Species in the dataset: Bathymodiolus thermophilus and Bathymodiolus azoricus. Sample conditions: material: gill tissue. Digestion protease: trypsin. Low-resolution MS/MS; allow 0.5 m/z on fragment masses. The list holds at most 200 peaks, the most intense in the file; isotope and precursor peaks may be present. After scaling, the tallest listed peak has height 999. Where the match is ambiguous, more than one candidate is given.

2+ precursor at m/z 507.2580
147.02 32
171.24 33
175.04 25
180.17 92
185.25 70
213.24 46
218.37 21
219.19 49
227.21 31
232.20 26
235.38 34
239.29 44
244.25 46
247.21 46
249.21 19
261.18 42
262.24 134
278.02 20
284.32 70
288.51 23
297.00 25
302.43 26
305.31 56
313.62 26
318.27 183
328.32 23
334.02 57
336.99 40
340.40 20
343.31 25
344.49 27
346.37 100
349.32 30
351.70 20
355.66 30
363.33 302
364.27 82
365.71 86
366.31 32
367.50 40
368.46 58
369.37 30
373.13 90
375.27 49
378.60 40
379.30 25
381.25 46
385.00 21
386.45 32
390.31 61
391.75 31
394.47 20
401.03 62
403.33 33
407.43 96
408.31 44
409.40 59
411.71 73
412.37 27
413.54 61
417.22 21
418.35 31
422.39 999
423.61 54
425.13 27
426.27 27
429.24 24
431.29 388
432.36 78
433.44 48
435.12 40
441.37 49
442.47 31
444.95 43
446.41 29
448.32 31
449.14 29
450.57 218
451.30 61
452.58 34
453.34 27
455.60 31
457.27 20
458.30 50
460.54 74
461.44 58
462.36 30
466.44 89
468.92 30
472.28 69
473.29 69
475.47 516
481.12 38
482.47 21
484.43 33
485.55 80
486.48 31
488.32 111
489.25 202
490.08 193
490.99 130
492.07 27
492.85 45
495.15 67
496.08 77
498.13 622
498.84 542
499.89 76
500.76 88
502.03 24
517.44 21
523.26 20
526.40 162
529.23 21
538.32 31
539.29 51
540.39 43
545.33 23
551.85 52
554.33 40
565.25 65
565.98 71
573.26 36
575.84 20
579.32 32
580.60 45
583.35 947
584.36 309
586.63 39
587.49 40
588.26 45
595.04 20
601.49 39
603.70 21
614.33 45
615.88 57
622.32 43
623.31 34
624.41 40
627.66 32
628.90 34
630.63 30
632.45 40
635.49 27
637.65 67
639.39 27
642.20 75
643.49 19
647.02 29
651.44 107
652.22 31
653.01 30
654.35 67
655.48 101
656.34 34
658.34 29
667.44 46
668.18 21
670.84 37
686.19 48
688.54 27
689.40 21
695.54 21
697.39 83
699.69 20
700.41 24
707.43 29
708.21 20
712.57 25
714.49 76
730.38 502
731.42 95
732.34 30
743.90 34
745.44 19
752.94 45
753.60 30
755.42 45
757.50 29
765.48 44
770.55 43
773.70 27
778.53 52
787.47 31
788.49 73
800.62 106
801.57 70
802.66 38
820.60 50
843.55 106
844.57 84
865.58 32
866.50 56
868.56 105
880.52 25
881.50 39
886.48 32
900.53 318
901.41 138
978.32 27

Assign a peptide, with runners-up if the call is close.
IGLM[+15.9949]GYTSR, 99%

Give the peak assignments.
262.24 -> y2 +SR, 363.33 -> y3 +T, 526.40 -> y4 +Y, 583.35 -> y5 +G, 730.38 -> y6 +M[+15.9949], 365.71 -> y6^2, 843.55 -> y7 +L, 422.39 -> y7^2, 900.53 -> y8 +G, 171.24 -> b2 +IG, 284.32 -> b3 +L, 431.29 -> b4 +M[+15.9949], 488.32 -> b5 +G, 651.44 -> b6 +Y, 498.13 -> prec-18^2, 364.27 -> y3 M+1, 432.36 -> b4 M+1, 584.36 -> y5 M+1, 731.42 -> y6 M+1, 901.41 -> y8 M+1

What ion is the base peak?
m/z 422.39 is labelled y7^2, which refers to the last 7 residues (LMGYTSR), charge 2+.

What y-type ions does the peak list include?
y2, y3, y4, y5, y6, y7 and y8.

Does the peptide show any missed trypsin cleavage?
Zero missed sites.

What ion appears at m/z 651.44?
The ion observed at m/z 651.44 is b6. It represents the first 6 residues (IGLMGY), charge 1+.